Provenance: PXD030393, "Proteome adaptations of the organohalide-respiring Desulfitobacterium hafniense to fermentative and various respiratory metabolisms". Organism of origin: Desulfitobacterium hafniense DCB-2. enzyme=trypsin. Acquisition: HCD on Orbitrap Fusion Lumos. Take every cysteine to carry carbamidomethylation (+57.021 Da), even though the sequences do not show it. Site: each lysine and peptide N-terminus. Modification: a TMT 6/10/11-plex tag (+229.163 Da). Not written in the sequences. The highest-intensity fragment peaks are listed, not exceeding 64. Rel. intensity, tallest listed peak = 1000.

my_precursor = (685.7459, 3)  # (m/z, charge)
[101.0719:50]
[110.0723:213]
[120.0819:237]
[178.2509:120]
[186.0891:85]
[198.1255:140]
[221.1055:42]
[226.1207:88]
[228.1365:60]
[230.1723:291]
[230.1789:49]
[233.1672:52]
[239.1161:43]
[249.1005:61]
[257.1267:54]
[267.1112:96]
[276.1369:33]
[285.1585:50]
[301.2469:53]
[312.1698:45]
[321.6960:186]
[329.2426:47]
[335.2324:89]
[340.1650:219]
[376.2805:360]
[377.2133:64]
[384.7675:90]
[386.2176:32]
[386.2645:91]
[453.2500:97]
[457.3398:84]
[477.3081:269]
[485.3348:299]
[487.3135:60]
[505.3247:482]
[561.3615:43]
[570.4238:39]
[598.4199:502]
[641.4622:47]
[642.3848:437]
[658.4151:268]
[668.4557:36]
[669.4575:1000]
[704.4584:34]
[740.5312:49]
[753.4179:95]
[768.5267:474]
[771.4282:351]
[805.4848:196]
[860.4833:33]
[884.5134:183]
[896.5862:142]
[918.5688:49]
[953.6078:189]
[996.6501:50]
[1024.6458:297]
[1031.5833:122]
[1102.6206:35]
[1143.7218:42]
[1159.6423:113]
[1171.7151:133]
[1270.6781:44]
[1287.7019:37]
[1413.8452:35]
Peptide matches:
1. VGVLAVQGAFIEHEK (confidence 99%)
PTMs: only the fixed ones
Mass error: +11.1 ppm
From protein: Pyridoxal 5'-phosphate synthase subunit PdxT (pdxT, B8FZR4)
Location: 3-17
Taxon: Desulfitobacterium hafniense
Precursor neutral mass: 2054.216 Da
Order taken from the database: none
Peak assignments: y1 at 376.2805; y2 at 505.3247; y3 at 642.3848; y3 2+ at 321.6960; y4 at 771.4282; y4 2+ at 386.2176; y5 at 884.5134; y6 at 1031.5833; y7 at 1102.6206; y8 at 1159.6423; y9 at 1287.7019; b1 at 329.2426; b2 at 386.2645; b3 at 485.3348; b4 at 598.4199; b5 at 669.4575; b6 at 768.5267; b7 at 896.5862; b8 at 953.6078; b9 at 1024.6458; b10 at 1171.7151; b12 at 1413.8452; y2-H2O at 487.3135; y4-H2O at 753.4179; y4-H2O 2+ at 377.2133; y9-NH3 at 1270.6781; a1 at 301.2469; a3 at 457.3398; a4 at 570.4238; a5 at 641.4622; a6 at 740.5312; a9 at 996.6501; a10 at 1143.7218; internal-QG at 186.0891; internal-VQ at 228.1365; internal-EH-CO at 239.1161; internal-EH-H2O at 249.1005; internal-QGA at 257.1267; internal-EH at 267.1112; internal-GAF at 276.1369; internal-VQG at 285.1585; Q immonium at 101.0719; H immonium at 110.0723; F immonium at 120.0819; tag ion at 230.1723